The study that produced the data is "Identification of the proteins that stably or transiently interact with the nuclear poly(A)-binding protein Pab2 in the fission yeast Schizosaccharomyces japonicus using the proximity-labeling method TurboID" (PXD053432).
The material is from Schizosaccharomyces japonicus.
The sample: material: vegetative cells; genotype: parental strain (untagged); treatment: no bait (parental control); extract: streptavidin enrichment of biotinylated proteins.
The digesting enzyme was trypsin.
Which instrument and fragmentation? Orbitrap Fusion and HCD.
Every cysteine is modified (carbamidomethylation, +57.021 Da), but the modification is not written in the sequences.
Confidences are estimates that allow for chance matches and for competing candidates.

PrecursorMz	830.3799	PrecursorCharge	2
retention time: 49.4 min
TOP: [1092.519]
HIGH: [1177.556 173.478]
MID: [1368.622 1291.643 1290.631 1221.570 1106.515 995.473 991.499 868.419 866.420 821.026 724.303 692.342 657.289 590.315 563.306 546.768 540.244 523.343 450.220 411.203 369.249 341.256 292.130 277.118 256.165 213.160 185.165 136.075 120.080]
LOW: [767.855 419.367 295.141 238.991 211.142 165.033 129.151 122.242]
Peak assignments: y6 = 590.315, y8 +FE = 866.420, y9 +E = 995.473, y10 +P = 1092.519, y10++ = 546.768, y11 +E = 1221.570, y12 +F = 1368.622, b3 +SGF = 292.130, F immonium = 120.080
Best match: SGFFEPEFEADGSIK
Confidence in the match: fairly high
Runners-up: none
Mods: none
Molecular formula: C76H106N16O26
Calculated mass: 1658.7464 Da
Share of listed intensity explained: 40%
Bonds covered: 6 of 14
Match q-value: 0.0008
Source protein: Valine--tRNA ligase, mitochondrial (vrs1, B6JVM8)
Taxon: Schizosaccharomyces japonicus
Neutral mass: 1658.745 Da
Residues whose order the peaks leave open: S1-F3, F8-E9, A10-K15